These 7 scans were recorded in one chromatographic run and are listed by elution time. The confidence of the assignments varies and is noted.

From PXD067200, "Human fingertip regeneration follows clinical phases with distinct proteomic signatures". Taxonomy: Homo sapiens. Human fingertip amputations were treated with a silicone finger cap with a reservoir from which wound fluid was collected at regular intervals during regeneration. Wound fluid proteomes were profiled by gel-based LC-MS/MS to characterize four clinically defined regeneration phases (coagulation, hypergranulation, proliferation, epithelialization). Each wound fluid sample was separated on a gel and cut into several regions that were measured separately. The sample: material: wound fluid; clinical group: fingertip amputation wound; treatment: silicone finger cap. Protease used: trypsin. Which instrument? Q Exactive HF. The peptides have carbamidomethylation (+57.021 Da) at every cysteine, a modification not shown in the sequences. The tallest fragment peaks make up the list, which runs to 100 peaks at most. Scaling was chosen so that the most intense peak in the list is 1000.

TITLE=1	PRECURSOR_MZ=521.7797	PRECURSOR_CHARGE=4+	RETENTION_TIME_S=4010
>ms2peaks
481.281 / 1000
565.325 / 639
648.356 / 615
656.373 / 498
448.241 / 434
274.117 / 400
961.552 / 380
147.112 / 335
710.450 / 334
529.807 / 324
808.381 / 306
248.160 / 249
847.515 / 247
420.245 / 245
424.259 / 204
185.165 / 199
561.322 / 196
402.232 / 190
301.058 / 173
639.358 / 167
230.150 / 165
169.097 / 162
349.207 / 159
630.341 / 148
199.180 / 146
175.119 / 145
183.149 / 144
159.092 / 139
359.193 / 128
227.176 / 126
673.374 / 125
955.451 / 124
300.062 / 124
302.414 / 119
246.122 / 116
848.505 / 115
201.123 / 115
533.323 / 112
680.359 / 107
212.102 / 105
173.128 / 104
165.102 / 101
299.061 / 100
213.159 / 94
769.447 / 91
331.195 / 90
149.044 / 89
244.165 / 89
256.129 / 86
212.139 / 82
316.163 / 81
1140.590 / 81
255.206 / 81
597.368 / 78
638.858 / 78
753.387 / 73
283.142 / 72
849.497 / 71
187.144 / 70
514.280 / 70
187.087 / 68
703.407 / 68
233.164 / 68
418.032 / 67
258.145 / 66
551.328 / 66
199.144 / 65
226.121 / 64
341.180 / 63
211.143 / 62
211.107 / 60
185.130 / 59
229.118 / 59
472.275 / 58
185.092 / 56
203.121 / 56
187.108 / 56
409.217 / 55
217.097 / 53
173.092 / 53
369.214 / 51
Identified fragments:
m/z 481.28: b8^2+
m/z 565.33: b10^2+
m/z 648.36: y6
m/z 961.55: b8
m/z 147.11: y1
m/z 710.45: b6
m/z 529.81: b9^2+
m/z 808.38: y7
m/z 248.16: y2
m/z 847.52: b7
m/z 420.25: y4
m/z 424.26: b7^2+
m/z 402.23: y4-H2O
m/z 230.15: y2-H2O
m/z 169.10: PA internal
m/z 349.21: y3
m/z 630.34: y6-H2O
m/z 199.18: LL-CO internal
m/z 227.18: LL internal
m/z 955.45: y8
m/z 201.12: VE-CO internal
m/z 533.32: y5
m/z 212.10: NP internal
m/z 331.20: y3-H2O
m/z 316.16: y6-NH3^2+
m/z 597.37: b5
m/z 638.86: b11^2+
m/z 283.14: NPA internal
m/z 211.11: VE-H2O internal
m/z 185.13: LA internal
m/z 229.12: VE internal
m/z 472.28: b8-H2O^2+
m/z 173.09: AT internal
Putative IDs:
#1 VRVELLHNPAFCS[Formyl]LATTK (confidence 80%)
Precursor neutral mass: 2083.090 Da

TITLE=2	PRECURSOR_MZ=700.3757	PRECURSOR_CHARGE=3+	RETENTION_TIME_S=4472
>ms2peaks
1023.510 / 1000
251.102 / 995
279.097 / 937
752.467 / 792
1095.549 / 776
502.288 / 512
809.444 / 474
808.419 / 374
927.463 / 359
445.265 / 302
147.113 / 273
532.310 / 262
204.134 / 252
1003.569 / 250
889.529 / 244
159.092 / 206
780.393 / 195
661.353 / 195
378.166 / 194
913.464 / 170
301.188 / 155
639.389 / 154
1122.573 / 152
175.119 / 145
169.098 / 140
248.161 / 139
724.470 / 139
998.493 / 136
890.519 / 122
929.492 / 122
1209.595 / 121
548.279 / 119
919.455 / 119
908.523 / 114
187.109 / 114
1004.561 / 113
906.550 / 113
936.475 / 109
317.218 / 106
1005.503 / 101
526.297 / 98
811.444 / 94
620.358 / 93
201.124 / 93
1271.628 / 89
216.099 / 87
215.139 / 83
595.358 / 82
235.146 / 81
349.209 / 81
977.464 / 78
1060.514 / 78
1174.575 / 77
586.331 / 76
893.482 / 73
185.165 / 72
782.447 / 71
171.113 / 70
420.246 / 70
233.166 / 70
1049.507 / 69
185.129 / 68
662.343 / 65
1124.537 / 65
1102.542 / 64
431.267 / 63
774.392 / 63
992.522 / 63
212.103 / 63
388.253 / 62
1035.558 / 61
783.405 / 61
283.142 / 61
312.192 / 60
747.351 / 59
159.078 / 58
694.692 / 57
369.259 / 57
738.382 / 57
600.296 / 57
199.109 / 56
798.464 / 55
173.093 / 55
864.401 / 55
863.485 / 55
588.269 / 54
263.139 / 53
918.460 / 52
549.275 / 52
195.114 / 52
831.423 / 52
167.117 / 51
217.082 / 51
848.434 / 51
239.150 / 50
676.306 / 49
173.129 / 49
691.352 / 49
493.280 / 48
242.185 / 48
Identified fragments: none
Putative IDs: no peptide assigned
Precursor neutral mass: 2098.105 Da

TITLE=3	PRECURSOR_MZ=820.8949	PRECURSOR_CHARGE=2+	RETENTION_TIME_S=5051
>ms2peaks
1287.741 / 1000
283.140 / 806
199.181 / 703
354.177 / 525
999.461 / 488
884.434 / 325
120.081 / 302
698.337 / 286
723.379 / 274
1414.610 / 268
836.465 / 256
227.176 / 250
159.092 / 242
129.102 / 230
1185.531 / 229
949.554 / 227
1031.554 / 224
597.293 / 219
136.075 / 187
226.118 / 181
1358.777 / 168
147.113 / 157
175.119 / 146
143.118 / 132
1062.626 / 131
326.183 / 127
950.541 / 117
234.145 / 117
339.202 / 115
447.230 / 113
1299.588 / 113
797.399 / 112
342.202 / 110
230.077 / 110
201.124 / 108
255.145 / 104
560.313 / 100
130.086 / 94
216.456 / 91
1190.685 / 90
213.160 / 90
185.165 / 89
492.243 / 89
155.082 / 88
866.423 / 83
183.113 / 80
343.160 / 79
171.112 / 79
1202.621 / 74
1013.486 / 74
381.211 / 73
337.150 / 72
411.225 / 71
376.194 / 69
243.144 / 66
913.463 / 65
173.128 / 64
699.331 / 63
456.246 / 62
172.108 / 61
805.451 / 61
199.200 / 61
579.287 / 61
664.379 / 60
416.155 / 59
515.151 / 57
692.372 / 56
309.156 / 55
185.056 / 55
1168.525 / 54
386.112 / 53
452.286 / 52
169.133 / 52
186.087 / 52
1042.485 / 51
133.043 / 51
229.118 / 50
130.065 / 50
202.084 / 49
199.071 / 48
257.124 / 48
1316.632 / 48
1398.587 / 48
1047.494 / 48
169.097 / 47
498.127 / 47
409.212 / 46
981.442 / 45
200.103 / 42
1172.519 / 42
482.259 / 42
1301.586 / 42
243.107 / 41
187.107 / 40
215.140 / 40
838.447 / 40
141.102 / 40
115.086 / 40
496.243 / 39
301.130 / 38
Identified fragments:
m/z 199.18: a2
m/z 999.46: y9
m/z 884.43: y8
m/z 120.08: immonium F
m/z 698.34: y6
m/z 1414.61: y12
m/z 227.18: b2
m/z 159.09: immonium W
m/z 129.10: y1-H2O
m/z 1185.53: y10
m/z 597.29: y5
m/z 147.11: y1
m/z 234.15: y2
m/z 1299.59: y11
m/z 797.40: y7
m/z 342.20: b3
m/z 130.09: y1-NH3
m/z 866.42: y8-H2O
m/z 343.16: LDN internal
m/z 381.21: y3
m/z 456.25: b4
m/z 579.29: y5-H2O
m/z 416.16: DNW internal
m/z 1168.53: y10-NH3
m/z 981.44: y9-H2O
m/z 482.26: y4
Putative IDs:
#1 LLDNWDSVTS[Formyl]TFSK (confidence 80%)
#2 LLDNWDSVTST[Formyl]FSK (confidence 5%)
Positional isomers that this scan does not fully resolve.
Protein match: Apolipoprotein A-I (APOA1, P02647); Precursor neutral mass: 1639.775 Da

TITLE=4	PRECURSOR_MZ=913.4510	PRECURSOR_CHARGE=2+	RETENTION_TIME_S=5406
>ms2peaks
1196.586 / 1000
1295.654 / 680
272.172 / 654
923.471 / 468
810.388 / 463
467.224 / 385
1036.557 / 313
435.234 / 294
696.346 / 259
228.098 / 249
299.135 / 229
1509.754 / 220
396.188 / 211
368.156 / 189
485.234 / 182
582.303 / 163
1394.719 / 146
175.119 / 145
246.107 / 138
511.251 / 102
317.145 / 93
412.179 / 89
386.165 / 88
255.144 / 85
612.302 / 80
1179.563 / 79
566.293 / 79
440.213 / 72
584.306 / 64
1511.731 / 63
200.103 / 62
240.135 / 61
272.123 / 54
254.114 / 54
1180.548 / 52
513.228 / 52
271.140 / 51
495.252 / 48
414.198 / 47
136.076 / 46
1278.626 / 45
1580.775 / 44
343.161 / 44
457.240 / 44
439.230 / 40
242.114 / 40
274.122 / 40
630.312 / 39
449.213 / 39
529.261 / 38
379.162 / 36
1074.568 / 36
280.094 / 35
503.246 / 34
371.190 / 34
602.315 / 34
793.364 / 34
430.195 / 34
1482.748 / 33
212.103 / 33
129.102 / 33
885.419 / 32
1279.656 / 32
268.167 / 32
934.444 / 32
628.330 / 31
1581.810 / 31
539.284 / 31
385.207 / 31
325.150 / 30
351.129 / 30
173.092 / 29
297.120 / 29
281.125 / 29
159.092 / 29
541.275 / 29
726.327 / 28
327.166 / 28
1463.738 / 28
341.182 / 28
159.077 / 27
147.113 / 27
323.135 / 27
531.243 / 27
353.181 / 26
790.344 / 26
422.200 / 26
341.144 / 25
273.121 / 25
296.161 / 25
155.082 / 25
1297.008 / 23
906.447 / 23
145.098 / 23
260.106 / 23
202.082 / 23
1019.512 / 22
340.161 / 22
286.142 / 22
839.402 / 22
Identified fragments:
m/z 1196.59: y9
m/z 1295.65: y10
m/z 272.17: y2
m/z 923.47: y7
m/z 810.39: y6
m/z 1036.56: y8
m/z 435.23: y3
m/z 696.35: y5
m/z 228.10: b3-H2O
m/z 299.14: b4-H2O
m/z 1509.75: y12
m/z 582.30: y4
m/z 1394.72: y11
m/z 175.12: y1
m/z 246.11: b3
m/z 317.15: b4
m/z 255.14: y2-NH3
m/z 612.30: b7-H2O
m/z 1179.56: y9-NH3
m/z 513.23: b6-H2O
m/z 136.08: immonium Y
m/z 1278.63: y10-NH3
m/z 1580.78: y13
m/z 274.12: CL internal
m/z 630.31: b7
m/z 503.25: a6
m/z 602.32: a7
m/z 793.36: y6-NH3
m/z 885.42: b9-H2O
m/z 385.21: AS[Formyl]VV internal
m/z 173.09: TA internal
m/z 159.08: GT internal
m/z 531.24: b6
m/z 790.34: b8
m/z 155.08: TA-H2O internal
m/z 906.45: y7-NH3
m/z 145.10: TA-CO internal
m/z 260.11: VC internal
m/z 286.14: AS[Formyl]V internal
Putative IDs:
#1 SGTAS[Formyl]VVCLLNNFYPR (confidence 90%)
Theoretical neutral mass: 1824.8829 Da; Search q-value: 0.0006; Precursor neutral mass: 1824.887 Da; Residues whose order the peaks leave open: S1-T3

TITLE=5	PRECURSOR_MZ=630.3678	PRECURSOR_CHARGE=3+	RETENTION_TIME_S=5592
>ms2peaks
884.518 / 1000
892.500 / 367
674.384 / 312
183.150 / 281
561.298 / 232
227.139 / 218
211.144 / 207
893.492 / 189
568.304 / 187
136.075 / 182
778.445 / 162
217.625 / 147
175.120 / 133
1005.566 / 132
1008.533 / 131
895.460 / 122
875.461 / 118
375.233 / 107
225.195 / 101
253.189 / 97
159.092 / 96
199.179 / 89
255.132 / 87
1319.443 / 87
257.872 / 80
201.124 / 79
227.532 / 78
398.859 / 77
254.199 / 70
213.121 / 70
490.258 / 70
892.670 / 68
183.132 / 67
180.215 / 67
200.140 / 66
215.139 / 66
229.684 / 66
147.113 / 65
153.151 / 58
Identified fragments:
m/z 884.52: y8
m/z 892.50: b9
m/z 674.38: y6
m/z 183.15: PL-CO internal
m/z 561.30: y5
m/z 211.14: PL internal
m/z 568.30: b6
m/z 778.45: b8
m/z 175.12: y1
m/z 1005.57: b10
m/z 875.46: b9-NH3
m/z 375.23: y3
m/z 201.12: VT internal
m/z 490.26: y4
Putative IDs:
#1 [Delta:H(2)C(2)]-KEGGLGPLNIPLLADVTR (confidence 50%)
Precursor neutral mass: 1888.082 Da

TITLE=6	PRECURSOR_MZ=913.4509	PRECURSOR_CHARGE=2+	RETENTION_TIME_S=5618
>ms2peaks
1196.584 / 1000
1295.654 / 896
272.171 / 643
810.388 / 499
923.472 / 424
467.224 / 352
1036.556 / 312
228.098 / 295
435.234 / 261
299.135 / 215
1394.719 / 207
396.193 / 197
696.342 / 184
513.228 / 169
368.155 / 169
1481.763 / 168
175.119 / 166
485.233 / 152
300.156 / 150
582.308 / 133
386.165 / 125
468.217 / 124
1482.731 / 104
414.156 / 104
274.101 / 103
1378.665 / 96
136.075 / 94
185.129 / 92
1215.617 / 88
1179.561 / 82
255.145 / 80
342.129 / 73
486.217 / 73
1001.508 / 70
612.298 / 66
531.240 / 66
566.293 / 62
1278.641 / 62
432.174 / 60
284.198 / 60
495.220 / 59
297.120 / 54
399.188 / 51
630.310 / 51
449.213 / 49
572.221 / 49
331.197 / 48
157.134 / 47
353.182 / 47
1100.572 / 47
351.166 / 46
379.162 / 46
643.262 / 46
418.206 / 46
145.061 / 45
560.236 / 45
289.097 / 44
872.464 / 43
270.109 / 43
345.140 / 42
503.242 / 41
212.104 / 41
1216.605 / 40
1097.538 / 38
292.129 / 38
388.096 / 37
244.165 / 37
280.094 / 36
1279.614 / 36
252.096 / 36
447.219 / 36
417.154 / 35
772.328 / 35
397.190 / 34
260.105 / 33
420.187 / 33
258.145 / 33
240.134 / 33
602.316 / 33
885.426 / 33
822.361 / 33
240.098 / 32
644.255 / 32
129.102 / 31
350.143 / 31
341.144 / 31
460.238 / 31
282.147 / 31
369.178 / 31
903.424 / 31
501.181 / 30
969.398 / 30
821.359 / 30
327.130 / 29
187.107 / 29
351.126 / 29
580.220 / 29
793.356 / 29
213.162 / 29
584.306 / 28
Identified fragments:
m/z 1196.58: y9
m/z 1295.65: y10
m/z 272.17: y2
m/z 810.39: y6
m/z 923.47: y7
m/z 1036.56: y8
m/z 435.23: y3
m/z 1394.72: y11
m/z 696.34: y5
m/z 513.23: b6-H2O
m/z 1481.76: y12
m/z 175.12: y1
m/z 582.31: y4
m/z 414.16: b5-H2O
m/z 274.10: b3
m/z 136.08: immonium Y
m/z 1179.56: y9-NH3
m/z 255.15: y2-NH3
m/z 612.30: b7-H2O
m/z 531.24: b6
m/z 1278.64: y10-NH3
m/z 432.17: b5
m/z 630.31: b7
m/z 418.21: y3-NH3
m/z 145.06: b2
m/z 345.14: b4
m/z 503.24: a6
m/z 772.33: b8-H2O
m/z 260.11: VC internal
m/z 258.15: ASV internal
m/z 240.13: ASV-H2O internal
m/z 602.32: a7
m/z 903.42: b9
m/z 327.13: b4-H2O
m/z 187.11: SV internal
m/z 793.36: y6-NH3
Putative IDs:
#1 SGT[Formyl]ASVVCLLNNFYPR (confidence 65%)
#2 S[Formyl]GTASVVCLLNNFYPR (confidence 10%)
Positional isomers that this scan does not fully resolve.
Precursor neutral mass: 1824.887 Da

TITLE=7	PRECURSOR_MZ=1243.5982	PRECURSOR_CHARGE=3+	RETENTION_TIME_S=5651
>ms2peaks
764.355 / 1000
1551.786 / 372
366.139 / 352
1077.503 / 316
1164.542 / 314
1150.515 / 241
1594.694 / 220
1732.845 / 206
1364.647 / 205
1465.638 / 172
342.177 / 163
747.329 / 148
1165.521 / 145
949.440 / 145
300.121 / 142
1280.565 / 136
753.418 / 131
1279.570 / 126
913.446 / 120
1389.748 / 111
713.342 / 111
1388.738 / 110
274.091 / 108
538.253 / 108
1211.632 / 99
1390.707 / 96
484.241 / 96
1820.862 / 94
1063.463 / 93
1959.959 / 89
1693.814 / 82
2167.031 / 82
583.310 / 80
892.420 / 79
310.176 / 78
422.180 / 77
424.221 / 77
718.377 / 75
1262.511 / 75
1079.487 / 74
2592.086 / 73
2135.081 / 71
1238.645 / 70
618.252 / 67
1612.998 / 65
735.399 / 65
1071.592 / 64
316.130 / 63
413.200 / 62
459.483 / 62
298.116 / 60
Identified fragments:
m/z 764.36: y6
m/z 1150.52: y10
m/z 1594.69: y13
m/z 1465.64: y12
m/z 342.18: b3
m/z 747.33: y6-NH3
m/z 949.44: y8
m/z 300.12: PSD internal
m/z 1280.57: y11 13C
m/z 1279.57: y11
m/z 1389.75: b12
m/z 538.25: y4
m/z 1390.71: b24^2+
m/z 484.24: PSDIA internal
m/z 1063.46: y9
m/z 583.31: PSDIAV internal
m/z 892.42: y7
m/z 310.18: y2
m/z 424.22: y3
m/z 1262.51: y11-NH3
m/z 2135.08: b19
m/z 618.25: PENNY internal
m/z 316.13: EW internal
Putative IDs:
#1 NQVSLTCLVK[Trimethyl]GFYPSDIAVEWESNGQPENNYK (confidence 35%)
Precursor neutral mass: 3727.773 Da